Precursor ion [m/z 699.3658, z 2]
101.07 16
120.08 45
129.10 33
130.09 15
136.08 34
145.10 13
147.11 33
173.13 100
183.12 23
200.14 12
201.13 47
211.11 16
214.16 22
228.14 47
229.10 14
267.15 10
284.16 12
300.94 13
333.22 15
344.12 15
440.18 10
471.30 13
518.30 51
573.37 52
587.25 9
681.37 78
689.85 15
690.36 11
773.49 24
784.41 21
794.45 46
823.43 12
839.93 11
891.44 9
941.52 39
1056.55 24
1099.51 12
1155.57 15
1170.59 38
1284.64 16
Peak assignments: y1 +K at 147.11; y3 +SV at 333.22; y5 +GQ at 518.30; y6 +Y at 681.37; y7 +L at 794.45; y8 +F at 941.52; y1-H2O at 129.10; y1-NH3 at 130.09; b4-NH3 at 440.18; b5-NH3 at 587.25; precursor-H2O++ at 690.36; immonium Q at 101.07; immonium F at 120.08; immonium Y at 136.08
Suggested sequence: VNENFLYGQSVK
Reliability: 99%
Runners-up: -
Modifications: none | Theoretical neutral mass: 1396.6987 Da | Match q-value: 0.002 | Stretches of unproven order: V1-N4, G8-Q9, S10-V11

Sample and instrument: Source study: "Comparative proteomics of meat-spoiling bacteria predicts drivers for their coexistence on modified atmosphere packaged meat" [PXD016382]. The peptides result from digestion with trypsin. The fragmentation method was HCD, and the measurements were made on Q Exactive HF-X.